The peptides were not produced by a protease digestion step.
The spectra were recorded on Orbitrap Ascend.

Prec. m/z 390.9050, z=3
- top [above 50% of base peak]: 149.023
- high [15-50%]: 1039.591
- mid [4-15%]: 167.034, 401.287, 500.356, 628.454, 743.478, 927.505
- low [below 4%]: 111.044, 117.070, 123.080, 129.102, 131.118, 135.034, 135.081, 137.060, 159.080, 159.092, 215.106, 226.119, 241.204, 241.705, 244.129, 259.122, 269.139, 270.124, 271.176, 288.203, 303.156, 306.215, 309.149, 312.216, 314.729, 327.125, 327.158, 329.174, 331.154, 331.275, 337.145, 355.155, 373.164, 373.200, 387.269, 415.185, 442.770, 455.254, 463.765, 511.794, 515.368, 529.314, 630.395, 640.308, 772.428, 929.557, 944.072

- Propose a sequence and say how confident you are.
  LQWDKVLRL
Match probability: 99%

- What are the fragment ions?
  imm. W at 159.092, y(2)-NH3+ at 271.176, y(2)+ at 288.203, y(5)-NH3++ at 306.215, y(5)++ at 314.729, y(3)+ at 401.287, y(4)+ at 500.356, b(8)-NH3++ at 511.794, y(8)++ at 529.314, y(5)+ at 628.454, y(6)+ at 743.478, y(7)+ at 929.557

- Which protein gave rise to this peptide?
  N-acetylgalactosamine kinase (GALK2, Q01415), residues 260 to 268.